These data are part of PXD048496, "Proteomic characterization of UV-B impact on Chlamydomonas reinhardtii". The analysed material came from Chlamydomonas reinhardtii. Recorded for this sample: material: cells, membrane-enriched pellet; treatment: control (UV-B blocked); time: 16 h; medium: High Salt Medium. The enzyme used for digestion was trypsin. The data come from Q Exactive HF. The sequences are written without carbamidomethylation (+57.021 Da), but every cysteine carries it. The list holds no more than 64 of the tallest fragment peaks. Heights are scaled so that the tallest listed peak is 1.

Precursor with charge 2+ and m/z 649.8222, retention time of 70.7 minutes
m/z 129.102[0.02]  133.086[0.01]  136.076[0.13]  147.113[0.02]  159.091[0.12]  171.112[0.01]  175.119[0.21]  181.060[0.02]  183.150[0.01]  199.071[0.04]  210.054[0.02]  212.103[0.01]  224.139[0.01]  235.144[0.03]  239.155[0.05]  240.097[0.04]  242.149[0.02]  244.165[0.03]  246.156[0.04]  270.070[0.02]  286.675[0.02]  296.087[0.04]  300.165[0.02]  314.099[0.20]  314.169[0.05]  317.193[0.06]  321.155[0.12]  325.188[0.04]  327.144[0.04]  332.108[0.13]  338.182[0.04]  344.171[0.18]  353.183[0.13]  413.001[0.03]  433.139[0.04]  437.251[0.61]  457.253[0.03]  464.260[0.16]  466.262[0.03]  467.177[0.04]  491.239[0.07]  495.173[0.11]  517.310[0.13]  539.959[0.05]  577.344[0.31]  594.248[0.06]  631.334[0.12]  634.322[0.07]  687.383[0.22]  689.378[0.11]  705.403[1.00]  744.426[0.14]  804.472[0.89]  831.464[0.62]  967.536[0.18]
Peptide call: [+27.9949]-TSDYVQLFAAR (90%)
Modifications: formylation on the N-terminus; Calculated monoisotopic mass: 1297.6303 Da; Precursor mass error: -0.3 ppm; Explained intensity: 51%; Bonds covered: 8 of 10; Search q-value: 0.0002; Taxon: Chlamydomonas reinhardtii; Residues whose order the peaks leave open: T1-D3
Interpreted peaks:
m/z 129.102[0.02] [?]  133.086[0.01] [?]  136.076[0.13] [immonium Y]  147.113[0.02] [?]  159.091[0.12] [?]  171.112[0.01] [?]  175.119[0.21] [y1]  181.060[0.02] [?]  183.150[0.01] [?]  199.071[0.04] [b2-H2O]  210.054[0.02] [?]  212.103[0.01] [?]  224.139[0.01] [?]  235.144[0.03] [?]  239.155[0.05] [?]  240.097[0.04] [?]  242.149[0.02] [internal QL]  244.165[0.03] [?]  246.156[0.04] [y2]  270.070[0.02] [?]  286.675[0.02] [?]  296.087[0.04] [?]  300.165[0.02] [y3-NH3]  314.099[0.20] [b3-H2O]  314.169[0.05] [?]  317.193[0.06] [y3]  321.155[0.12] [?]  325.188[0.04] [?]  327.144[0.04] [?]  332.108[0.13] [b3]  338.182[0.04] [?]  344.171[0.18] [?]  353.183[0.13] [?]  413.001[0.03] [?]  433.139[0.04] [?]  437.251[0.61] [?]  457.253[0.03] [?]  464.260[0.16] [y4]  466.262[0.03] [?]  467.177[0.04] [a4]  491.239[0.07] [?]  495.173[0.11] [b4]  517.310[0.13] [?]  539.959[0.05] [?]  577.344[0.31] [y5]  594.248[0.06] [?]  631.334[0.12] [?]  634.322[0.07] [?]  687.383[0.22] [?]  689.378[0.11] [?]  705.403[1.00] [y6]  744.426[0.14] [?]  804.472[0.89] [y7]  831.464[0.62] [?]  967.536[0.18] [y8]